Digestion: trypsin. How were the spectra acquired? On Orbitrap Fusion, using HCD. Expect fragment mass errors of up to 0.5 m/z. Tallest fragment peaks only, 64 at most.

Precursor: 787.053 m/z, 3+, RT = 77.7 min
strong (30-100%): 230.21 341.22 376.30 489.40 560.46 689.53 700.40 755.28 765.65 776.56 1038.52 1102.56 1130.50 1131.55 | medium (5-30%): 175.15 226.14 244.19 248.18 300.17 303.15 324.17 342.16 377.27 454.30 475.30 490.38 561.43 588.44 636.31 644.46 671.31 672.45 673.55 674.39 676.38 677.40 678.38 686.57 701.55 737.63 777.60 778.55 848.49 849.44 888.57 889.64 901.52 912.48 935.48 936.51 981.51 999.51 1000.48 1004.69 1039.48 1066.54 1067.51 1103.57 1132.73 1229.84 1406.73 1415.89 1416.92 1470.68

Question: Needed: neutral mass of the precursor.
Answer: That works out to 2358.137 Da: (m/z − 1.00728) × 3.

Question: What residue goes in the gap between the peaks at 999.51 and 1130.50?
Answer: The gap is 130.99, which matches methionine (M), residue mass 131.04.

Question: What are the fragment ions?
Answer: y_1 +K[+229.1629] (376.30) | y_2 +L (489.40) | y_3 +A (560.46) | y_4 +E (689.53) | y_5 +S (776.56) | y_6 +L (889.64) | y_7 +D (1004.69) | y_8 +Q (1132.73) | y_9 +P (1229.84) | b_3 +[+42.0106]-M[+15.9949]ER (475.30) | b_5 +PQ (700.40) | b_7 +PD (912.48) | b_8 +S (999.51) | b_9 +M (1130.50) | b_12 +PQD (1470.68) | b_8-18 (981.51) | y_1 isotope (377.27) | y_2 isotope (490.38) | y_3 isotope (561.43) | b_5 isotope (701.55) | y_5 isotope (777.60) | b_8 isotope (1000.48) | b_9 isotope (1131.55)

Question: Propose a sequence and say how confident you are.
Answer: [+42.0106]-M[+15.9949]ERPQPDSMPQDLSEALK[+229.1629] (prob. 99%)

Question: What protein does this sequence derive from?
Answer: Heme oxygenase 1 (HMOX1, P09601), residues 1 to 18.

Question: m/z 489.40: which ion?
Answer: At m/z 489.40 the ion is y_2, which denotes the last 2 residues (LK), charge 1+.